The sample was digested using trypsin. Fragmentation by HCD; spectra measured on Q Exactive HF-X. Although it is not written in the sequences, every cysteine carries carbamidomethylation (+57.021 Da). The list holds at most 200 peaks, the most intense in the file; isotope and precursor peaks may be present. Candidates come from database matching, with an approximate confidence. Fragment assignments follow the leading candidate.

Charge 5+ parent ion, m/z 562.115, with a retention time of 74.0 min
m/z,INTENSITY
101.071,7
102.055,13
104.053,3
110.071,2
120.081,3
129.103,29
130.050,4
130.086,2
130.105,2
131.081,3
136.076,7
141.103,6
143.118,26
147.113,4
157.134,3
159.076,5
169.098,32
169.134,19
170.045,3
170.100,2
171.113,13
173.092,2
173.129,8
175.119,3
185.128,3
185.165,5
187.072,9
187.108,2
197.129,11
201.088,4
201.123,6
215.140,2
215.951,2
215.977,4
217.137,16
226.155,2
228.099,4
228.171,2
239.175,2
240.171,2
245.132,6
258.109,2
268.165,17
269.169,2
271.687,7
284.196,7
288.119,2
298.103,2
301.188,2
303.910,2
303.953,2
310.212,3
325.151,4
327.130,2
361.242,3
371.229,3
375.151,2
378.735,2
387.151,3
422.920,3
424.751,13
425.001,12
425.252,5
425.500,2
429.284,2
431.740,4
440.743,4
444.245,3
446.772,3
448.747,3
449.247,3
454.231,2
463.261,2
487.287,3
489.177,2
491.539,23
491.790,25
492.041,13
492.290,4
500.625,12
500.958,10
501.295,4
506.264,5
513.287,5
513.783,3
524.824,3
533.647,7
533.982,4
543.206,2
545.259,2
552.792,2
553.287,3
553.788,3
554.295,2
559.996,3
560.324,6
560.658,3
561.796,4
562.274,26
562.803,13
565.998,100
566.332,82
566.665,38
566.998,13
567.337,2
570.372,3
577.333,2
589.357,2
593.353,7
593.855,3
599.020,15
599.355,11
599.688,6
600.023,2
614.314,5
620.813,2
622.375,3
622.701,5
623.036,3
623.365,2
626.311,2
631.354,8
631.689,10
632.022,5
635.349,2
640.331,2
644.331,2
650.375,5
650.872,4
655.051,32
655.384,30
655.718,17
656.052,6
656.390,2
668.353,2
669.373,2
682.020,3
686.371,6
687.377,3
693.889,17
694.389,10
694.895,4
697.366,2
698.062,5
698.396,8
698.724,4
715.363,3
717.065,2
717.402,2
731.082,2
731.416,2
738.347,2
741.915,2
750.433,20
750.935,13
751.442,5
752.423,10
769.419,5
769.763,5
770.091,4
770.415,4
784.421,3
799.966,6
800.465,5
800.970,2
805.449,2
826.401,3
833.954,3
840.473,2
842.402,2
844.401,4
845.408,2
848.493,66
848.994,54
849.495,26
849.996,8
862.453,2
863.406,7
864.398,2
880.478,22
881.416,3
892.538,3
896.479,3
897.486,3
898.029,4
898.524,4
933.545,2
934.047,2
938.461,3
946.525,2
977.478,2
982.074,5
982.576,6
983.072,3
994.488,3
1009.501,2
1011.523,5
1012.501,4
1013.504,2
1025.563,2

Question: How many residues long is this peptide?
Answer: 27 residues long.

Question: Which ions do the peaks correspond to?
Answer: 101.071 = Q immonium; 102.055 = E immonium; 110.071 = H immonium; 131.081 = internal SA-CO; 141.103 = internal PA-CO; 143.118 = a2; 159.076 = internal SA; 169.098 = internal PA; 169.134 = internal VP-CO; 170.100 = internal PA isotope; 171.113 = b2; 173.092 = internal AE-CO; 173.129 = internal LS-CO; 175.119 = y1; 187.072 = internal EG; 197.129 = internal VP; 201.088 = internal AE; 201.123 = internal LS; 258.109 = internal AEG; 268.165 = internal PAV; 269.169 = internal PAV isotope; 284.196 = b3; 288.119 = internal SAE; 310.212 = internal PVL; 371.229 = b4; 375.151 = internal SSAE; 387.151 = internal AEGE; 446.772 = y8^2; 500.625 = y13^3; 500.958 = y13^3 isotope; 501.295 = y13^3 2nd isotope; 524.824 = y9^2; 533.647 = y14^3; 533.982 = y14^3 isotope; 565.998 = y15^3; 566.332 = y15^3 isotope; 566.665 = y15^3 2nd isotope; 566.998 = y15^3 3rd isotope; 570.372 = y5; 593.353 = y10^2; 593.855 = y10^2 isotope; 599.020 = y16^3; 599.355 = y16^3 isotope; 599.688 = y16^3 2nd isotope; 600.023 = y16^3 3rd isotope; 622.701 = y17^3; 623.036 = y17^3 isotope; 623.365 = y17^3 2nd isotope; 640.331 = b7-H2O; 650.375 = y11^2; 650.872 = y11^2 isotope; 655.051 = y18^3; 655.384 = y18^3 isotope; 655.718 = y18^3 2nd isotope; 656.052 = y18^3 3rd isotope; 693.889 = y12^2; 694.389 = y12^2 isotope; 694.895 = y12^2 2nd isotope; 698.062 = y19^3; 698.396 = y19^3 isotope; 698.724 = y19^3 2nd isotope; 715.363 = b8; 717.065 = y20^3; 717.402 = y20^3 isotope; 741.915 = y13-NH3^2; 750.433 = y13^2; 750.935 = y13^2 isotope; 751.442 = y13^2 2nd isotope; 799.966 = y14^2; 800.465 = y14^2 isotope; 800.970 = y14^2 2nd isotope; 826.401 = b9-H2O; 844.401 = b9; 845.408 = b9 isotope; 848.493 = y15^2; 848.994 = y15^2 isotope; 849.495 = y15^2 2nd isotope; 849.996 = y15^2 3rd isotope; 892.538 = y8; 898.029 = y16^2; 898.524 = y16^2 isotope; 933.545 = y17^2; 934.047 = y17^2 isotope; 982.074 = y18^2; 982.576 = y18^2 isotope; 983.072 = y18^2 2nd isotope; 994.488 = b11-H2O; 1012.501 = b11; 1013.504 = b11 isotope

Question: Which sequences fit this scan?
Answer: GLLSSAEGEPAVPVLSNHRPPQPLKGR (0.99)

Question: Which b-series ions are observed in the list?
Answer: b2, b3, b4, b8, b9 and b11.

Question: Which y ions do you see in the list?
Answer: y1, y5, y8, y9, y10, y11, y12, y13, y14, y15, y16, y17, y18, y19 and y20.

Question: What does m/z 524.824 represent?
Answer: The ion at m/z 524.824 is y9^2, corresponding to the last 9 residues (RPPQPLKGR), charge 2+.